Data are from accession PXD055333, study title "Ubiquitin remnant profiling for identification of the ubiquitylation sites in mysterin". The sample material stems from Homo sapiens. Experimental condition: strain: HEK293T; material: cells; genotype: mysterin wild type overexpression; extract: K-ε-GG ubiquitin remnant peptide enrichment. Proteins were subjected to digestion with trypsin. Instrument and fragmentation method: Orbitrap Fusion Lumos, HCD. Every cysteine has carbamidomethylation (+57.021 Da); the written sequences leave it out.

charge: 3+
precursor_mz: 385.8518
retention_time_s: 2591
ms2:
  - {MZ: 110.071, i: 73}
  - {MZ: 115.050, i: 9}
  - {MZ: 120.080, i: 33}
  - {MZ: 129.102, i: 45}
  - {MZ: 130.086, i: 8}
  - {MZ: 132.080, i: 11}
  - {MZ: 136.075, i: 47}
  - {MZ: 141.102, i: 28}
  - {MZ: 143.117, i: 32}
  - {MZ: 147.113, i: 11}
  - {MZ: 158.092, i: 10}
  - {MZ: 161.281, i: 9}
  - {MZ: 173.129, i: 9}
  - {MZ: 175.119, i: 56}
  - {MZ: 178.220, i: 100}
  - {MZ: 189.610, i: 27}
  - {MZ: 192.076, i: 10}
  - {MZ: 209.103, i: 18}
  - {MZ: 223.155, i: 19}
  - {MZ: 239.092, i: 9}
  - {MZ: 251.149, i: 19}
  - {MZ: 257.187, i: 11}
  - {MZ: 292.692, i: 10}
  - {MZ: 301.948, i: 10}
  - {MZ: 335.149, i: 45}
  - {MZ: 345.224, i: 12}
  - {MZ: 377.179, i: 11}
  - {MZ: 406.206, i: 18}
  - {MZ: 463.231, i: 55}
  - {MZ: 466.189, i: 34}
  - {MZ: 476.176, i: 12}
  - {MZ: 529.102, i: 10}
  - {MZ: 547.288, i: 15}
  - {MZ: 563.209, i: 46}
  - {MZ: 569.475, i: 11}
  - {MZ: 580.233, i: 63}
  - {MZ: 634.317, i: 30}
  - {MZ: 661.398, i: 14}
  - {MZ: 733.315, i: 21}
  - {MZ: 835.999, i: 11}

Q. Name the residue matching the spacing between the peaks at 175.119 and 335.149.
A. Observed 160.030, residue mass 160.031, matched to cysteine (C) with carbamidomethylation.

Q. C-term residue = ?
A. Arginine (R).

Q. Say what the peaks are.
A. 175.119 y1, 335.149 y2, 466.189 y3, 580.233 y4, 406.206 b2, 463.231 b3, 158.092 y1-NH3, 563.209 y4-NH3, 733.315 y6-NH3, 136.075 immonium Y

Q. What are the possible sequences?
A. K(+114.04)YGLNMCR
ID confidence: very strong

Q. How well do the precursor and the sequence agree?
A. m/z calculated: 385.8514. Resulting error: +0.9 ppm.